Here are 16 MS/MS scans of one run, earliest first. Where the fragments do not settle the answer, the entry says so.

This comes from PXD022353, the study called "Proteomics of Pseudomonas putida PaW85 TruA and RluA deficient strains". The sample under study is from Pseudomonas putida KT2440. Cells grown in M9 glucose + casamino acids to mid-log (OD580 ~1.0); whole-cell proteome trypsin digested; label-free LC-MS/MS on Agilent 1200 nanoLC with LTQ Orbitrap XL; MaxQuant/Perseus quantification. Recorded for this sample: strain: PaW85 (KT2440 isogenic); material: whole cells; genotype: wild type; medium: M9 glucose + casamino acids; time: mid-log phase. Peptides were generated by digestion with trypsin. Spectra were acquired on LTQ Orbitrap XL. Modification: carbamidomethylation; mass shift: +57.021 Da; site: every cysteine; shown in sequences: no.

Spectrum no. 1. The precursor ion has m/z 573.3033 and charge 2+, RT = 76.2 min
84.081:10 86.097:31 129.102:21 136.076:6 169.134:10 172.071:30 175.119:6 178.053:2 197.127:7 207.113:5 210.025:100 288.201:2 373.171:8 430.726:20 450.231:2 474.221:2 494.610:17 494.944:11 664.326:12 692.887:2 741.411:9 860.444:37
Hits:
#1 GNIPVVDSSTR as its M+1 isotope | secure
Modified residues: none | Explained intensity: 39% | Bond coverage: 5 of 10 | Neutral mass: 1144.592 Da (M+1 peak)
What each peak is: Imm-L/I = 86.097, b2 = 172.071, y1 = 175.119, y8^2+ = 430.726, y4 = 450.231, y6 = 664.326, y8 = 860.444

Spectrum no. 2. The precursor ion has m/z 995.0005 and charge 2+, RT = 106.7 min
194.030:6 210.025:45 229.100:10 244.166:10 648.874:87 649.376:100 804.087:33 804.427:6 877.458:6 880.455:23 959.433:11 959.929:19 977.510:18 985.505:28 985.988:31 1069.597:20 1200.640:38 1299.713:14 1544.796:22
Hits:
#1 PMSQGSTVMTTLERPQPK as its M+1 isotope | probable
Modified residues: none | Explained intensity: 37% | Bond coverage: 6 of 17 | Neutral mass: 1987.986 Da (M+1 peak)
What each peak is: b2 = 229.100, y2 = 244.166, y16^2+ = 880.455, p-H2O^2+ = 985.505, p-NH3^2+ = 985.988, y9 = 1069.597, y10 = 1200.640, y11 = 1299.713, y14 = 1544.796

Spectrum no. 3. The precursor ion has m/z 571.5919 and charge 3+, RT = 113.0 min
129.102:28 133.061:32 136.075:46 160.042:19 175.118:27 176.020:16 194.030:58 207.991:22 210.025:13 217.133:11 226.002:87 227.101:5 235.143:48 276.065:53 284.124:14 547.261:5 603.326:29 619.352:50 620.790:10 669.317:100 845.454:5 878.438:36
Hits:
#1 DCVPFDCSKPMISR as its M+1 isotope | probable
Modified residues: only the fixed ones | Explained intensity: 31% | Bond coverage: 6 of 13 | Neutral mass: 1711.754 Da (M+1 peak)
What each peak is: y1 = 175.118, b2 = 276.065, y9^2+ = 547.261, y5 = 603.326, y10^2+ = 620.790, y11^2+ = 669.317

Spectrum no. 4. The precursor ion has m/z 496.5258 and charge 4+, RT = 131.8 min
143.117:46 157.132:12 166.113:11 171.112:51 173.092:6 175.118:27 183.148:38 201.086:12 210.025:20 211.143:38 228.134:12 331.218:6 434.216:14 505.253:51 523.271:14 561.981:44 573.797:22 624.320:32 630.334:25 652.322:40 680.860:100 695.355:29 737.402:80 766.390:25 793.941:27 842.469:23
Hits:
#1 VAEPLITLAKEDSVAN[Deamidated]RR | probable
Modified residues: deamidation on N16 | Precursor error: -2.8 ppm | Explained intensity: 69% | Bond coverage: 9 of 17 | Neutral mass: 1982.074 Da
What each peak is: a2 = 143.117, y2^2+ = 166.113, b2 = 171.112, int AE-CO = 173.092, y1 = 175.118, int PL-CO = 183.148, int AE = 201.086, int PL = 211.143, y2 = 331.218, y15^3+ = 561.981, y10^2+ = 573.797, y11^2+ = 630.334, y12^2+ = 680.860, y13^2+ = 737.402, y14^2+ = 793.941, y15^2+ = 842.469

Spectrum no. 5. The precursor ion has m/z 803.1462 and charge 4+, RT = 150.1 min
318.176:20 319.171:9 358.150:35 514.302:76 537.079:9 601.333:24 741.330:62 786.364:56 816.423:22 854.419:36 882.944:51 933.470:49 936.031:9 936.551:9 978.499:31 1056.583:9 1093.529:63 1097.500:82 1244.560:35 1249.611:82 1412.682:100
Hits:
#1 SRYGNYIGGEFVTPVKGQYFENTSPVNGK as its M+1 isotope | probable
Modified residues: none | Explained intensity: 53% | Bond coverage: 10 of 28 | Neutral mass: 3208.556 Da (M+1 peak)
What each peak is: y3 = 318.176, y5 = 514.302, y6 = 601.333, b6 = 741.330, y8 = 816.423, b7 = 854.419, y16^2+ = 882.944, y17^2+ = 933.470, b10 = 1097.500, b11 = 1244.560

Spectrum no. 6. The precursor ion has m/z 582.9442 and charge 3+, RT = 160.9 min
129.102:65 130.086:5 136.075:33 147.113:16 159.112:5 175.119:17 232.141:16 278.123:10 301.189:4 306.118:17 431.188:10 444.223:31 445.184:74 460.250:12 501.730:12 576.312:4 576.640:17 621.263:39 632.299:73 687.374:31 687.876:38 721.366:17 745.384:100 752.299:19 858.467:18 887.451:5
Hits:
#1 AN[Ammonia-loss]HSEVMHIIGDVEGR | favoured
Neutral mass: 1745.811 Da
What each peak is: y1 = 175.119, y2 = 232.141, a3 = 278.123, b3 = 306.118, b8^2+ = 445.184, y4 = 460.250, b9^2+ = 501.730, b6 = 621.263, y6 = 632.299, y13^2+ = 721.366, y7 = 745.384, b7 = 752.299, y8 = 858.467

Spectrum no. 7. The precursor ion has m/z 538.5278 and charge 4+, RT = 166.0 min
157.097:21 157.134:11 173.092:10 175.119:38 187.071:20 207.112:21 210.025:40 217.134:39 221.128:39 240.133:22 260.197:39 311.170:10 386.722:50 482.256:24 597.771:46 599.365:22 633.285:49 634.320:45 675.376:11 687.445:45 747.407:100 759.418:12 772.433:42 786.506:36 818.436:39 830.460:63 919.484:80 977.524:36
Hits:
#1 IACHVHEFAEALPAASWLK as its M+1 isotope | probable
Modified residues: only the fixed ones | Explained intensity: 27% | Bond coverage: 5 of 18 | Neutral mass: 2150.082 Da (M+1 peak)
What each peak is: a2 = 157.134, int PAA = 240.133, y2 = 260.197, y7^2+ = 386.722, b10^2+ = 597.771, b11^2+ = 633.285, y6 = 675.376, y7 = 772.433

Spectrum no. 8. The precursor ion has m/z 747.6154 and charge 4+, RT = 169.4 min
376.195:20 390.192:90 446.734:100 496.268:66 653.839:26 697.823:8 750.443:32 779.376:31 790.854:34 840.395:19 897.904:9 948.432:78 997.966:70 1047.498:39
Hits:
#1 EAVRDAHLVVTDVWTSMGQEEETARR as its M+2 isotope | probable
Modified residues: none | Explained intensity: 92% | Bond coverage: 8 of 25 | Neutral mass: 2986.432 Da (M+2 peak)
What each peak is: b7^2+ = 390.192, b8^2+ = 446.734, b9^2+ = 496.268, b12^2+ = 653.839, y12^2+ = 697.823, b7 = 779.376, y13^2+ = 790.854, y14^2+ = 840.395, y15^2+ = 897.904, y16^2+ = 948.432, y17^2+ = 997.966, y18^2+ = 1047.498

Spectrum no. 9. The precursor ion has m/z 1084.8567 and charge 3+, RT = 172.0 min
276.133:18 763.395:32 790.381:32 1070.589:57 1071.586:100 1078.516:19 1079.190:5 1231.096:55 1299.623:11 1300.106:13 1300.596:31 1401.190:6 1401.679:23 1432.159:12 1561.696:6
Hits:
#1 FGAITYHPVAEKFDINFDESYIRTECK as its M+2 isotope | uncertain
Neutral mass: 3251.548 Da (M+2 peak)
What each peak is: b3 = 276.133, b7 = 790.381, p-NH3^3+ = 1078.516, y20^2+ = 1231.096, y21^2+ = 1299.623, y10 = 1300.596, y12 = 1561.696

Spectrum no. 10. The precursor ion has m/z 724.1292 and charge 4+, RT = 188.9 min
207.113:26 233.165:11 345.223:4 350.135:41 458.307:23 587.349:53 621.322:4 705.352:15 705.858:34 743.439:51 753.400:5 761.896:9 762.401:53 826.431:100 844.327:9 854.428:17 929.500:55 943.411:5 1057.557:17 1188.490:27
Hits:
#1 GNFDLLTHLRGDALQPSQGEGVELVAR as its M+1 isotope | probable
Modified residues: none | Explained intensity: 74% | Bond coverage: 9 of 26 | Neutral mass: 2892.488 Da (M+1 peak)
What each peak is: y3 = 345.223, y4 = 458.307, y5 = 587.349, y12^2+ = 621.322, b13^2+ = 705.858, y7 = 743.439, b14-H2O^2+ = 753.400, b14^2+ = 762.401, b15^2+ = 826.431, y17-H2O^2+ = 854.428, y9 = 929.500, y10 = 1057.557

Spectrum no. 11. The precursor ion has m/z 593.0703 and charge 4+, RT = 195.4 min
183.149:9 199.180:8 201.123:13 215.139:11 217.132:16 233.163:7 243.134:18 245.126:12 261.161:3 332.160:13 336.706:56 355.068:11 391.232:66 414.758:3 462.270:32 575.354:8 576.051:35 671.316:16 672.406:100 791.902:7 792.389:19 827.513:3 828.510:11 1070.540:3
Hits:
#1 SAFHDLKLEALN[Deamidated]GGELPLAPFK as its M+1 isotope | probable
Modified residues: deamidation on N12 | Explained intensity: 74% | Bond coverage: 6 of 21 | Neutral mass: 2368.252 Da (M+1 peak)
What each peak is: int LE-CO = 215.139, int PF-CO = 217.132, int LE = 243.134, int PF = 245.126, y6^2+ = 336.706, y3 = 391.232, y4 = 462.270, y5 = 575.354, b6 = 671.316, y6 = 672.406, b15^2+ = 792.389

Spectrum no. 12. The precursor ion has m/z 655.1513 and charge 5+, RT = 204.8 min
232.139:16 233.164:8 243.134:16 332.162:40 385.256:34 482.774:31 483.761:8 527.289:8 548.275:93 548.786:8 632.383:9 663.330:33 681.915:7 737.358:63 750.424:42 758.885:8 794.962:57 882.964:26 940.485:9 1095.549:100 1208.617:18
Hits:
#1 KQLEQHFDWLPVCPEVAIGLGVPRDPIR as its M+2 isotope | uncertain
Neutral mass: 3270.720 Da (M+2 peak)
What each peak is: y3 = 385.256, y12^2+ = 632.383, b10^2+ = 663.330, y13^2+ = 681.915, y15^2+ = 794.962

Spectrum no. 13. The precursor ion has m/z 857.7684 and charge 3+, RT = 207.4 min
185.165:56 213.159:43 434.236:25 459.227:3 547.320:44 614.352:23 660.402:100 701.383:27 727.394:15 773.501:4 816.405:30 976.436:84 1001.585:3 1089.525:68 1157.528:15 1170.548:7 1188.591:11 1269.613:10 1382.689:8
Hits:
#1 VLMDLKKDFEYVICDSPAGIEK as its M+1 isotope | probable
Modified residues: only the fixed ones | Explained intensity: 63% | Bond coverage: 8 of 21 | Neutral mass: 2570.283 Da (M+1 peak)
What each peak is: a2 = 185.165, b2 = 213.159, b4 = 459.227, y6 = 614.352, y7 = 701.383, y8 = 816.405, y9 = 976.436, y10 = 1089.525, y20-H2O^2+ = 1170.548, y11 = 1188.591, b11 = 1382.689

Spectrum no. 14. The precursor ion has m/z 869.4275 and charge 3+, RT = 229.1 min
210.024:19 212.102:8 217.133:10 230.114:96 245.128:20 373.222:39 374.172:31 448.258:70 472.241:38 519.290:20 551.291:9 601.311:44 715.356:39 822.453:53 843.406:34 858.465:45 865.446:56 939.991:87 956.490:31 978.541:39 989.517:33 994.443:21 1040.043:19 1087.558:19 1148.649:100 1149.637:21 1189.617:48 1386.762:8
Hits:
#1 N[Deamidated]NKAVIVATQMMESMIQNPMPTR as its M+1 isotope | uncertain
#2 NN[Deamidated]KAVIVATQMMESMIQNPMPTR as its M+1 isotope | outside chance
#3 NNKAVIVATQMMESMIQNPMPTR as its M+2 isotope | outside chance
A deamidated peptide is hard to tell from a heavier isotope of the unmodified one.
Neutral mass: 2605.261 Da (M+1 peak)
What each peak is for the leading candidate: y3 = 373.222, y5 = 601.311, y6 = 715.356, y7 = 843.406, y8 = 956.490, y9 = 1087.558

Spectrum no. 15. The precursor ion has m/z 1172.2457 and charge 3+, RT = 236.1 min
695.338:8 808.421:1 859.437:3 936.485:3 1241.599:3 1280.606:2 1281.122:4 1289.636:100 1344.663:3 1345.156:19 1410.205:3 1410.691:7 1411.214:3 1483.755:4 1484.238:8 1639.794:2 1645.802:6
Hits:
#1 IAEAYFLQPPSVMQGHVGLDCLLDEAYLAHR as its M+1 isotope | uncertain
Neutral mass: 3513.715 Da (M+1 peak)
What each peak is: b6 = 695.338, b7 = 808.421, y7 = 859.437, b8 = 936.485, y23-H2O^2+ = 1280.606, y23-NH3^2+ = 1281.122, y23^2+ = 1289.636, y24-H2O^2+ = 1344.663, y24-NH3^2+ = 1345.156, y25^2+ = 1410.205, y26^2+ = 1483.755, y14 = 1645.802

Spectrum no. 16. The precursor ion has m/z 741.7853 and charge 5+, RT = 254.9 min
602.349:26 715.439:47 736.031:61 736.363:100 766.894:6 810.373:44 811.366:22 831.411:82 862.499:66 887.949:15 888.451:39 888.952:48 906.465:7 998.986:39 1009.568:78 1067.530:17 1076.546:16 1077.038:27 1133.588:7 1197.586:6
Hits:
#1 VAELAESKDVDGIVITHGTDTLEETAFFLNLVEK as its M+1 isotope | uncertain
Neutral mass: 3703.890 Da (M+1 peak)
What each peak is: y5 = 602.349, y6 = 715.439, y7 = 862.499, y8 = 1009.568, b21-H2O^2+ = 1067.530, b21^2+ = 1076.546, b21^2+ M+1 = 1077.038, b23^2+ = 1197.586